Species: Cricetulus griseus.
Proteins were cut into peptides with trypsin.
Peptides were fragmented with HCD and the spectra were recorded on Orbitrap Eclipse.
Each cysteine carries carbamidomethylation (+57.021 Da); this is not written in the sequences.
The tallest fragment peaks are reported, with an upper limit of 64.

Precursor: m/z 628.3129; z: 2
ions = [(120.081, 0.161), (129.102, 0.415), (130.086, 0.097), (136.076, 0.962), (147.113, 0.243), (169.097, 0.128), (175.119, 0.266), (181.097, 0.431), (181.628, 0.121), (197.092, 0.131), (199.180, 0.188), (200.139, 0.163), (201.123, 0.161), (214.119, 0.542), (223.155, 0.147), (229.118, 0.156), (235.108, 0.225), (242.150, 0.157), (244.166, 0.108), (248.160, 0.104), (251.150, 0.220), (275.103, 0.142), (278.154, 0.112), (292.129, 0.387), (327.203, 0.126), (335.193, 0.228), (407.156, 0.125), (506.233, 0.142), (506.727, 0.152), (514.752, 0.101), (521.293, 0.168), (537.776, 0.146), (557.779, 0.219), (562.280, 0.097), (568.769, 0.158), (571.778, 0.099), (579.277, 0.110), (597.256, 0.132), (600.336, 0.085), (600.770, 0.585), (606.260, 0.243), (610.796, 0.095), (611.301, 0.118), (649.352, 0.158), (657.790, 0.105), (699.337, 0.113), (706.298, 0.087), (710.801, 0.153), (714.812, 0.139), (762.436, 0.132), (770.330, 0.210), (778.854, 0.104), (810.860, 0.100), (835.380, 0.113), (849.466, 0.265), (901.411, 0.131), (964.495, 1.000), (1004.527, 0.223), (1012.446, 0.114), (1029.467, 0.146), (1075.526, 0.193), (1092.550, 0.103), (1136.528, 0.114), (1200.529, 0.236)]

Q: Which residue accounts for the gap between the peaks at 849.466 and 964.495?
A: It works out to 115.029, which fits aspartate (D) (residue mass 115.027).

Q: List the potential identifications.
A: YQDSLQSVSTK (99%)

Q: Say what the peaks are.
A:
129.102 → y1-H2O
130.086 → y1-NH3
136.076 → imm. Y
147.113 → y1
248.160 → y2
275.103 → b2-NH3
292.129 → b2
335.193 → y3
407.156 → b3
521.293 → y5
537.776 → y10-H2O++
649.352 → y6
762.436 → y7
849.466 → y8
964.495 → y9
1075.526 → y10-NH3
1092.550 → y10